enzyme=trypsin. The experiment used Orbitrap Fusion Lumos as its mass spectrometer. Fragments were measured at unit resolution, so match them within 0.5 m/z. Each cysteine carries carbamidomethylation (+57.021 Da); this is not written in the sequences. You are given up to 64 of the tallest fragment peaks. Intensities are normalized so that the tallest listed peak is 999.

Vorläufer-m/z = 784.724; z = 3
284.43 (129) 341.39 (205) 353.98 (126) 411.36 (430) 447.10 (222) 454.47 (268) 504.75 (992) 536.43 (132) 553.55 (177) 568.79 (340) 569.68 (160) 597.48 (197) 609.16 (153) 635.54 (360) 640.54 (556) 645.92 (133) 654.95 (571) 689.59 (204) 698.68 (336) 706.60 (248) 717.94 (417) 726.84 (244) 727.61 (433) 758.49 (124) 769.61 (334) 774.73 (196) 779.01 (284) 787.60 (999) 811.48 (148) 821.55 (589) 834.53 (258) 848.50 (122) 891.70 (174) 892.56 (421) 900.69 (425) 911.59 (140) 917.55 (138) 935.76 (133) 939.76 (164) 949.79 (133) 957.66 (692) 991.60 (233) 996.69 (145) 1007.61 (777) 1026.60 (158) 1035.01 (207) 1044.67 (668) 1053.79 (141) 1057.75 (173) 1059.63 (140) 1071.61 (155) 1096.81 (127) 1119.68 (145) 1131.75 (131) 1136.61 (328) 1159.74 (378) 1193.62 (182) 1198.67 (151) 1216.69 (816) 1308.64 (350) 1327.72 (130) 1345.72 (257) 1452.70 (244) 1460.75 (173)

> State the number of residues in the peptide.
Residues: 22.

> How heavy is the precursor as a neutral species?
2351.150 Da, i.e. (m/z − 1.00728) × 3.

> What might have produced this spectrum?
1) HRELVADADEGDSGLFSVLGHK (0.99)

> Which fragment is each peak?
y(2) (284.43), y(3) (341.39), b(6)++ (353.98), b(7)++ (411.36), b(8)++ (447.10), y(4) (454.47), b(4) (536.43), y(5) (553.55), b(10)++ (568.79), b(11)++ (597.48), y(12)++ (609.16), b(5) (635.54), y(6) (640.54), b(12)-H2O++ (645.92), b(12)++ (654.95), b(13)-H2O++ or b(6)-NH3 (689.59), b(13)++ (698.68), b(6) (706.60), b(14)-H2O++ (717.94), b(14)++ (726.84), precursor-H2O+++ (779.01), y(7) (787.60), b(7) (821.55), b(17)-H2O++ (891.70), b(8) (892.56), y(8) (900.69), y(9) (957.66), b(9) (1007.61), b(20)++ (1035.01), y(10) (1044.67), b(10)-NH3 (1119.68), b(10) (1136.61), y(11) (1159.74), b(11) (1193.62), y(12) (1216.69), b(12) (1308.64), y(13) (1345.72), b(14) (1452.70), y(14) (1460.75)

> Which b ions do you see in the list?
b4, b5, b6, b7, b8, b9, b10, b11, b12, b13, b14 and b20.

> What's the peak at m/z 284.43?
m/z 284.43, ion y(2), the last 2 residues (HK), charge 1+.

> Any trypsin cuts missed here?
Missed sites: 1, after R2.